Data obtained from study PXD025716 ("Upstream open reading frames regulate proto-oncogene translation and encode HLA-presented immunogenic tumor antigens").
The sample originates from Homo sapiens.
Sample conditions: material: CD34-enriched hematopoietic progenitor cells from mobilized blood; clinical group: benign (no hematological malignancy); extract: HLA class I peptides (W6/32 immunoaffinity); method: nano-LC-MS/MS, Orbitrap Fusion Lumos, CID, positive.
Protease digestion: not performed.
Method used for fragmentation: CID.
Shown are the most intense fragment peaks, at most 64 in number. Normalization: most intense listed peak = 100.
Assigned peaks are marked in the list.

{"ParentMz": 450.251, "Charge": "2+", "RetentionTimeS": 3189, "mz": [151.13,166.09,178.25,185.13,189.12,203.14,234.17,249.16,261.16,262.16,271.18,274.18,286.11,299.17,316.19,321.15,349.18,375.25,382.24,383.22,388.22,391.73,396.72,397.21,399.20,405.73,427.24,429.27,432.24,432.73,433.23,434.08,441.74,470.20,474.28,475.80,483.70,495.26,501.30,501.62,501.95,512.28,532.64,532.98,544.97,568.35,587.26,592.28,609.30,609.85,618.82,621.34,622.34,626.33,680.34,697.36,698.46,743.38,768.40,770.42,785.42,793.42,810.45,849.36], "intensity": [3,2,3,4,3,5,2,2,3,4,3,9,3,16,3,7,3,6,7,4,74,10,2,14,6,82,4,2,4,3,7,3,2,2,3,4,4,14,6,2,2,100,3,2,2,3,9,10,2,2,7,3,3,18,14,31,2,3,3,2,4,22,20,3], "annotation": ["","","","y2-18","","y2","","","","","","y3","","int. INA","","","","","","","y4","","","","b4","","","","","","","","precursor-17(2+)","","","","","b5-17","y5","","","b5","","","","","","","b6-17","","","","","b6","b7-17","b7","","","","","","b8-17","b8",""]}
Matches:
1) GLNNINALA, probability 0.99
Share of listed intensity explained: 56%
Bonds covered: 5 of 8
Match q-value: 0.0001
Protein match: CUGBP Elav-like family member 2 (CELF2, O95319)
Position in protein: 350-358
Precursor neutral mass: 898.487 Da
Order not fixed by the main ion series: G1-N4